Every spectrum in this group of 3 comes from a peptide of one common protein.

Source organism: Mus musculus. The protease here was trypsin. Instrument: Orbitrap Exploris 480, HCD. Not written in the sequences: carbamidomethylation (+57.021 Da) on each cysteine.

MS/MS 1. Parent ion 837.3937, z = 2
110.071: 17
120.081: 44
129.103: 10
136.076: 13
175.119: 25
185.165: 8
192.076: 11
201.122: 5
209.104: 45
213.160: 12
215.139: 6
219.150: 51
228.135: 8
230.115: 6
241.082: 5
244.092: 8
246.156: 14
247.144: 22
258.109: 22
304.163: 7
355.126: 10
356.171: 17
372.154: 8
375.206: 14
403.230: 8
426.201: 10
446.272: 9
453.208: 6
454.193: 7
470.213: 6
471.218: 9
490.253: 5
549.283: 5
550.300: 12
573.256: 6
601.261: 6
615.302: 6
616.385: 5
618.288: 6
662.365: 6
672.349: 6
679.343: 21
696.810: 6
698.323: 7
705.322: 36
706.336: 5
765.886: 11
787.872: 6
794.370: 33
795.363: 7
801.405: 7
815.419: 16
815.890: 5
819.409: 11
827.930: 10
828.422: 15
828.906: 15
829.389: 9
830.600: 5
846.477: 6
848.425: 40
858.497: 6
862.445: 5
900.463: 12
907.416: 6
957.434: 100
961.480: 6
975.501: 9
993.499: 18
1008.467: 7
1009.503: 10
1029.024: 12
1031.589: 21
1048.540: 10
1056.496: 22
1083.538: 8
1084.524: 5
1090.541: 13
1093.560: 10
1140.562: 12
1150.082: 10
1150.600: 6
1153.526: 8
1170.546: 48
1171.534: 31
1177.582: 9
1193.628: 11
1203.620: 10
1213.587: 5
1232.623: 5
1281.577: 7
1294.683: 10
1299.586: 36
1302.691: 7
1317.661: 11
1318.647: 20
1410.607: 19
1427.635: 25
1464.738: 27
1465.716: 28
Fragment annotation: y1 +R 175.12, y2 +E 304.16, y3 +V 403.23, y4 +F 550.30, y5 +E 679.34, y6 +D 794.37, y7 +Y 957.43, y8 +V 1056.50, y9 +N 1170.55, y10 +E 1299.59, y11 +Q 1427.64, b2 +FV 247.14, b3 +Q 375.21, b5 +EN 618.29, y7-H2O(2+) 470.21, y9-NH3 1153.53, y10-H2O 1281.58, y11-NH3 1410.61, y11-H2O(2+) 705.32, b5-NH3 601.26, a2 219.15, int(VQ) 228.14, int(QE-CO) 230.12, int(EN) 244.09, int(QE) 258.11, int(QEN) 372.15, int(VQEN) 471.22, immonium F 120.08, immonium Y 136.08
Leading candidate: FVQENVYDEFVER (99%)

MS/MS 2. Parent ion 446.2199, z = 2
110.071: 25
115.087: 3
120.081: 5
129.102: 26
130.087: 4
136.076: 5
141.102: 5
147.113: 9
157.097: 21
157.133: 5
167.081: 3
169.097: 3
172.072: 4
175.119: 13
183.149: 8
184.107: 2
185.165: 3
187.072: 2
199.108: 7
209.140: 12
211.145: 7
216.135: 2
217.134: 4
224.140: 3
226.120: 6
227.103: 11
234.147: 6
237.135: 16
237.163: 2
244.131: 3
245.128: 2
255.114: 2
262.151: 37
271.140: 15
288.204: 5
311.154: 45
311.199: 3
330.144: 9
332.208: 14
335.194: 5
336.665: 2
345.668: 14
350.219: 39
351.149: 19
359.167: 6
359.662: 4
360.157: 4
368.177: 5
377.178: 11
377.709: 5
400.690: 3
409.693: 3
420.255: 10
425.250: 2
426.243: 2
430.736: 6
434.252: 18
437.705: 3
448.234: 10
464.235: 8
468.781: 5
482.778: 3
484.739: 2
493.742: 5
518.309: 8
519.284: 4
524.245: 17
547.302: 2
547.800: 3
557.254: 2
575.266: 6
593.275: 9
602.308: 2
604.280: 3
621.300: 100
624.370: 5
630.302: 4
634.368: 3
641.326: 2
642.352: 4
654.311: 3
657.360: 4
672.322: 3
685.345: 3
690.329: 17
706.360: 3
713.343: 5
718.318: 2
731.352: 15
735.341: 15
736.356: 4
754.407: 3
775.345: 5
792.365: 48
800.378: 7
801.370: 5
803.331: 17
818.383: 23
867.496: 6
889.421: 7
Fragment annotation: y1 +R 175.12, y2 +S 262.15, y3 +D 377.18, y4 +F 524.25, y5 +P 621.30, y5(2+) 311.15, y6 +N 735.34, y6(2+) 368.18, y7 +G 792.37, b2 +VG 157.10, b3 +N 271.14, y2-NH3 245.13, y3-H2O 359.17, y6-NH3 718.32, y6-NH3(2+) 359.66, y7-NH3 775.35, a2 129.10, precursor-NH3(2+) 437.71, int(GN) 172.07, int(PFD) 360.16, immonium F 120.08
Leading candidate: VGNPFDSR (99%)

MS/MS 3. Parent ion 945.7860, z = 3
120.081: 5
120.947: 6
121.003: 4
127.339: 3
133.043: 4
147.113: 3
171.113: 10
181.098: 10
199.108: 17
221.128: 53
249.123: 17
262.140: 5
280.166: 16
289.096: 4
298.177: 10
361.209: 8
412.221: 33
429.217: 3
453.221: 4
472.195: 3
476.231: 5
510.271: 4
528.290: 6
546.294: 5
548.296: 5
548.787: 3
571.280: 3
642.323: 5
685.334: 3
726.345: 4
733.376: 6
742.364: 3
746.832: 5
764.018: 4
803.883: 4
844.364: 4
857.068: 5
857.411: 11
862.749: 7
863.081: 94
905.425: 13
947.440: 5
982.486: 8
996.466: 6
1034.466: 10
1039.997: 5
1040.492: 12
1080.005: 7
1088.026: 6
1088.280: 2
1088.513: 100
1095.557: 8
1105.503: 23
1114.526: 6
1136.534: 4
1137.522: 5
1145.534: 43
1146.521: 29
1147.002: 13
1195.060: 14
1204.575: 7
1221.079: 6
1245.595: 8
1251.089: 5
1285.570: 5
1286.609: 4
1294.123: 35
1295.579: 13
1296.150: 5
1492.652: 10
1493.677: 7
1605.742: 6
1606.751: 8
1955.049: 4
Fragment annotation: y1 +K 147.11, y2 +D 262.14, y3 +V 361.21, y4 +D 476.23, y6 +KE 733.38, y8 +GN(deam) 905.43, y8(2+) 453.22, y9 +E 1034.47, y10 +A 1105.50, y11 +V 1204.58, y13 +CQ 1492.65, y13(2+) 746.83, y14 +I 1605.74, y18(2+) 996.47, y19(2+) +S 1040.00, y20(2+) +P 1088.51, y21(2+) +N 1145.53, y22(2+) +V 1195.06, y23(2+) +T 1245.60, y24(2+) +P 1294.12, y24(3+) 863.08, b2 +TF 249.12, b5 +PTV 546.29, y20-NH3(2+) 1080.01, y21-H2O(2+) 1136.53, b4-H2O 429.22, b5-H2O 528.29, b6-H2O 642.32, b11-NH3 1114.53, a2 221.13, int(VA) 171.11, int(PT-H2O) 181.10, int(PT) 199.11, int(PTV-H2O) 280.17, int(CQ) 289.10, int(PTV) 298.18, int(PTVN) 412.22, immonium F 120.08, immonium C(cam) 133.04, y19(2+) isotope 1040.49, y14 isotope 1606.75
Leading candidate: TFPTVNPSTGEVICQVAEGN(deam)KEDVDK (95%)

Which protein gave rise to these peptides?
Aldehyde dehydrogenase, mitochondrial (Aldh2, P47738).

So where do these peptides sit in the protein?
TFPTVNPSTGEVICQVAEGNKEDVDK (55-80), FVQENVYDEFVER (328-340), VGNPFDSR (350-357).

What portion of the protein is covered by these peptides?
9%, that is 47 of 519 residues.